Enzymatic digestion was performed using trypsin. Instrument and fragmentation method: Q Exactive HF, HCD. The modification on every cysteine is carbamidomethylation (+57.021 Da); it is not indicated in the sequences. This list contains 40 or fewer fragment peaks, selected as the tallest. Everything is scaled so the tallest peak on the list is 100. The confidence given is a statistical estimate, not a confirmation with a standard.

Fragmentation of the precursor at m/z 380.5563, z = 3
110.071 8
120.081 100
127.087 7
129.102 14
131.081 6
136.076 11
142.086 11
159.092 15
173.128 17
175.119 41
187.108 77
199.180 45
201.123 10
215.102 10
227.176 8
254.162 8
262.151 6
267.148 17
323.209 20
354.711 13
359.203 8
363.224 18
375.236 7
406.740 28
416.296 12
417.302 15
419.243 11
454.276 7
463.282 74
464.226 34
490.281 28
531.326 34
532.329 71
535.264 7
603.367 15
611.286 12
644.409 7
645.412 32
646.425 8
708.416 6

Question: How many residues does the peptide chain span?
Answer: Residues: 10.

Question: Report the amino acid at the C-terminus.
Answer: Arginine, i.e. R.

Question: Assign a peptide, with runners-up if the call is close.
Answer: DVLSPLRPSR [99%]

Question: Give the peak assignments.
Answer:
- y(1), 175.12
- a(2), 187.11
- b(2), 215.10
- y(2), 262.15
- y(6)-NH3(2+), 354.71
- y(3), 359.20
- y(6)(2+), 363.22
- y(7)(2+), 406.74
- y(8)-H2O(2+), 454.28
- y(8)(2+), 463.28
- y(6)-NH3, 708.42